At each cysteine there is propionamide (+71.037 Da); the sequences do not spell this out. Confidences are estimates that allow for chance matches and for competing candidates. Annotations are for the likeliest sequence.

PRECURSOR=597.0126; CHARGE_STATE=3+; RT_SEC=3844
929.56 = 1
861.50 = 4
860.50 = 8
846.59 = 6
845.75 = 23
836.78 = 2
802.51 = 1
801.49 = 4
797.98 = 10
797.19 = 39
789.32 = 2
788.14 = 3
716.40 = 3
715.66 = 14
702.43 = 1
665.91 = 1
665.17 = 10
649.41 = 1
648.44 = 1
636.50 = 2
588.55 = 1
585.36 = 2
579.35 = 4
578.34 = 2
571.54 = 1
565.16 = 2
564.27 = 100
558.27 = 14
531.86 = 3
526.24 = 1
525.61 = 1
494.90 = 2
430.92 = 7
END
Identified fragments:
y(8) 860.50
y(8)++ 430.92
y(13)++ 665.17
y(14)++ +T 715.66
y(15)++ +Y 797.19
y(15)+++ 531.86
y(16)++ +P 845.75
y(16)+++ 564.27
b(8) 801.49
y(15)-H2O++ 788.14
y(16)-H2O+++ or b(6)-NH3 558.27
b(8) isotope 802.51
y(8) isotope 861.50
Proposed peptide: VPYTGGLLKPDALGFLK
Estimated probability: 99%
Lower-ranked matches: none
PTMs: none | Share of listed intensity explained: 83% | Cleavages seen: 6 of 16 | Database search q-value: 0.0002 | Neutral mass: 1788.016 Da

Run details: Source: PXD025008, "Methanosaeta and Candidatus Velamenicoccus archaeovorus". The sample: run type: fraction series; organism: Methanosaeta and Candidatus Velamenicoccus archaeovorus (enrichment culture); material: cells; medium: methanogenic medium with limonene as carbon source; extract: 10 000 S pellet (10kS cells); fraction: gel slice 04. The peptides come from proteins digested with trypsin. Note that the data were acquired on LTQ Orbitrap Velos with CID fragmentation. Low-resolution MS/MS; allow 0.5 m/z on fragment masses.